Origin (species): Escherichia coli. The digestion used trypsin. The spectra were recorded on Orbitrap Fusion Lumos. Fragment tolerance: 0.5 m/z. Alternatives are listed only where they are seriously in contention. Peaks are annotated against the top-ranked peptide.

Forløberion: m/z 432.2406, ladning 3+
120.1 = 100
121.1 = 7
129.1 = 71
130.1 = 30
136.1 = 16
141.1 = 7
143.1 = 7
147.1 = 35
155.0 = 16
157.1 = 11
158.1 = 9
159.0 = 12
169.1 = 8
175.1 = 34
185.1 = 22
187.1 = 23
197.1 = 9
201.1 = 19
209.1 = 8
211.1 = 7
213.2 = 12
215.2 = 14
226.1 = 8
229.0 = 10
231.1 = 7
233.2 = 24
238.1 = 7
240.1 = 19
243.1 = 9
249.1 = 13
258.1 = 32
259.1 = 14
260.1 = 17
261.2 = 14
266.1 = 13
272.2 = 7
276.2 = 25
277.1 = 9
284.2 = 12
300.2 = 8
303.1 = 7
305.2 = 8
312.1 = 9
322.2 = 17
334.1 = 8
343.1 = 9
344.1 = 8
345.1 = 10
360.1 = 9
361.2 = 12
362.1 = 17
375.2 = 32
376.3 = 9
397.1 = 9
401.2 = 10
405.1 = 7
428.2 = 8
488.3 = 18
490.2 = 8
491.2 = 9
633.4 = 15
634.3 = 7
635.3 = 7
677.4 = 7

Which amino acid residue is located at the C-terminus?
Lysine, symbol K.

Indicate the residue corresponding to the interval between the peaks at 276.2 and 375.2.
With a residue mass of 99.1, valine (V) matches the gap of 99.0.

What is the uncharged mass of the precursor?
It is 1293.700 Da, since (m/z − 1.00728) × 3 gives that value.

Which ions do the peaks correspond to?
147.1 is y1, 276.2 is y2, 375.2 is y3, 488.3 is y4, 260.1 is b2, 361.2 is b3, 266.1 is b5++, 129.1 is y1-H2O, 243.1 is b2-NH3, 120.1 is immonium F, 376.3 is y3 isotope

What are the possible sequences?
MKTLGEFIVEK
Estimated confidence: very high